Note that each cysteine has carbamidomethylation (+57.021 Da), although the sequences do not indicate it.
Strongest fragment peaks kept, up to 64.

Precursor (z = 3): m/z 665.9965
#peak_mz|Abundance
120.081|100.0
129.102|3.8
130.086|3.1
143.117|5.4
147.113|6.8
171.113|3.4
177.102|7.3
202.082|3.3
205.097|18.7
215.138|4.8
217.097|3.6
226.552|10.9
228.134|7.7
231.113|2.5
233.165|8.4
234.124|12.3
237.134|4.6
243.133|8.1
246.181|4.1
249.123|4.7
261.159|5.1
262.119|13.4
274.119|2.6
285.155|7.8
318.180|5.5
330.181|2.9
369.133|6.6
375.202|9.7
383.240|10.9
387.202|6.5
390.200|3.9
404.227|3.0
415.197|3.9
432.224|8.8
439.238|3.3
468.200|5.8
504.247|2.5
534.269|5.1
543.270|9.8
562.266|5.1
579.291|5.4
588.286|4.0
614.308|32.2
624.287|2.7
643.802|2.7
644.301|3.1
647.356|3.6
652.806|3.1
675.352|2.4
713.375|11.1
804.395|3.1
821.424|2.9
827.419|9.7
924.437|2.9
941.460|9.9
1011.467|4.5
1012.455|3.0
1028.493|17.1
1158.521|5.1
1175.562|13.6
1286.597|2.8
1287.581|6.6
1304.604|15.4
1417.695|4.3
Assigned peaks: y1 +K at 147.113, y2 +V at 246.181, y3 +H at 383.240, y4 +C at 543.270, y5 +A at 614.308, y6 +V at 713.375, y7 +N at 827.419, y8 +N at 941.460, y9 +S at 1028.493, y10 +F at 1175.562, y10²⁺ at 588.286, y11 +E at 1304.604, y11²⁺ at 652.806, y12 +I at 1417.695, b2 +FG at 205.097, b3 +L at 318.180, b4 +N at 432.224, b5 +F at 579.291, b7 +IE at 821.424, y1-H2O at 129.102, y1-NH3 at 130.086, y8-NH3 at 924.437, y9-NH3 at 1011.467, y11-H2O at 1286.597, y11-NH3 at 1287.581, y11-H2O²⁺ at 643.802, b4-NH3 at 415.197, b5-NH3 at 562.266, b6-NH3 at 675.352, b7-NH3 at 804.395, a2 at 177.102, a4 at 404.227, int(GL-CO) at 143.117, int(GL) at 171.113, int(SN) at 202.082, int(IE-CO) at 215.138, int(LN) at 228.134, int(FI-CO) at 233.165, int(NF-CO) at 234.124, int(HV) at 237.134, int(IE) at 243.133, int(FI) at 261.159, int(NF) at 262.119, int(GLN) at 285.155, int(ACH) at 369.133, int(LNF) at 375.202, int(FIE) at 390.200, int(VACH) at 468.200, int(NFIE) at 504.247, immonium F at 120.081, y11-H2O²⁺ 13C at 644.301
Best match: FGLNFIEFSNNVACHVK
Estimated confidence: 99%
Alternative assignments: none
Elemental formula: C91H134N24O25S
Calculated mass: 1994.9673 Da
Precursor error: +0.2 ppm
Explained intensity: 89%
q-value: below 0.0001
Taxon: Fervidobacterium pennivorans
Observed mass: 1994.968 Da
Order taken from the database: F1-G2

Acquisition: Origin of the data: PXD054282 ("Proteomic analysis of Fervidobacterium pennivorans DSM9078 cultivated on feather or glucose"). This one is from Fervidobacterium pennivorans DSM 9078. Protease: trypsin. The instrument in this experiment was Orbitrap Exploris 480.